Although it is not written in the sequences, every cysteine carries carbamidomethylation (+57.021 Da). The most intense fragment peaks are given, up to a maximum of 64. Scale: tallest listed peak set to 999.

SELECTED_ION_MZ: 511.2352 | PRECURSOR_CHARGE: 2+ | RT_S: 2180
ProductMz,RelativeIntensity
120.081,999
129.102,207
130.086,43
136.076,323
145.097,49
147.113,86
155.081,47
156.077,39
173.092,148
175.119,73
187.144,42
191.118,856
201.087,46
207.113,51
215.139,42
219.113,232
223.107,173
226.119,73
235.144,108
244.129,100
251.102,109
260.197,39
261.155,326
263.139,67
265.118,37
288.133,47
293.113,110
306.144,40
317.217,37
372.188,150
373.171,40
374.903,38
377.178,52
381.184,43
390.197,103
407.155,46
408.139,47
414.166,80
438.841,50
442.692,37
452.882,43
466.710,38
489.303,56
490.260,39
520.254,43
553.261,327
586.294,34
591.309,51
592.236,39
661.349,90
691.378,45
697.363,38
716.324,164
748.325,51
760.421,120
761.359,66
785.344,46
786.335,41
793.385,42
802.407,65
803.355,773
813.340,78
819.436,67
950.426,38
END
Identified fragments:
y1	147.113
y2	261.155
y3	390.197
y4	553.261
y5	716.324
y6	803.355
y7	950.426
b2	219.113
b3	306.144
y1-H2O	129.102
y1-NH3	130.086
y2-NH3	244.129
y3-H2O	372.188
y3-NH3	373.171
y6-H2O	785.344
y6-NH3	786.335
y7-H2O^2	466.710
b3-H2O	288.133
a2	191.118
int SY-CO	223.107
int SY	251.102
int YE-CO	265.118
int YE	293.113
int YEN	407.155
int SYY	414.166
imm(F)	120.081
imm(Y)	136.076
Best hit: AFSYYENK (99%)
PTMs: none | Formula: C48H64N10O15 | Precursor error: +0.6 ppm | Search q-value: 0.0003 | Source protein: Probable manganese-dependent inorganic pyrophosphatase (ppaC, Q88W32) | Precursor neutral mass: 1020.456 Da | Order not fixed by the main ion series: none

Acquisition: Protease used: trypsin. The peptides were measured on Q Exactive HF.